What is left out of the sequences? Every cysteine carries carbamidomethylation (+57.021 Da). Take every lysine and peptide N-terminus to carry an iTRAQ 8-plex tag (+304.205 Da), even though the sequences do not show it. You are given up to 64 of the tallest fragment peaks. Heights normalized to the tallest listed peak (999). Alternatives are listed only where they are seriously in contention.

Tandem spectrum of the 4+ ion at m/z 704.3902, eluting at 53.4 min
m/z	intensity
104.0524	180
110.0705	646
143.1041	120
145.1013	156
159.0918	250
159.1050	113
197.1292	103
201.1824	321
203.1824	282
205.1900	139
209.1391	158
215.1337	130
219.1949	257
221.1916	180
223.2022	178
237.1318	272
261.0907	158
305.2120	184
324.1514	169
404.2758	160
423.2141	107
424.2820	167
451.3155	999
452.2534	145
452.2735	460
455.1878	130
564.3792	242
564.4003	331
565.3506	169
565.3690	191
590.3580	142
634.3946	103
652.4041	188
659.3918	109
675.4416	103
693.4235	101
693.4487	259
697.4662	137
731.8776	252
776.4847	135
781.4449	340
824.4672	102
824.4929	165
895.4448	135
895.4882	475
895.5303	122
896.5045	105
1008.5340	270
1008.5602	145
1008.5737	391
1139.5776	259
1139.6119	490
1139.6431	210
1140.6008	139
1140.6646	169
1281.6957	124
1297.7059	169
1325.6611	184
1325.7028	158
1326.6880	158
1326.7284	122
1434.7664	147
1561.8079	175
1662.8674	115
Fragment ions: {"451.3155": "y1", "110.0705": "immonium H", "1139.6119": "b7", "895.4882": "b5", "452.2735": "b1", "781.4449": "b4", "564.4003": "y2", "1008.5340": "y14-H2O++", "693.4487": "y3", "731.8776": "b9++", "159.0918": "immonium W", "565.3690": "b2", "652.4041": "b3", "305.2120": "tag ion", "104.0524": "immonium M", "1561.8079": "b10", "424.2820": "a1", "824.4929": "y4", "261.0907": "internal ME", "1325.7028": "b8", "1008.5602": "b6", "455.1878": "internal MWH", "1662.8674": "b11", "423.2141": "internal WHV", "634.3946": "b3-H2O", "675.4416": "y3-H2O"}
Proposed sequence: FLSENLMWHVTSQIMELK
Chance of being right: 0.90
Alternatives: none
Chemical formula: C114[13C]14H204N30[15N]2O34S2
Precursor mass error: +8.8 ppm
Explained intensity: 52%
Cleavages seen: 15 of 17
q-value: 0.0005
From protein: NCK associated protein 1 like (NCKAP1L, A0ABI7ZZP7)
Position in protein: 851-868
Species: Felis catus

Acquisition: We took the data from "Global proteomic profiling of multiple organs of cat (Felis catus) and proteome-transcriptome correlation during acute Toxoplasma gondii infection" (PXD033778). The sample derives from Felis catus. The sample: time: 7 days post-infection. The sample was digested using trypsin. The experiment used TripleTOF 5600 as its mass spectrometer.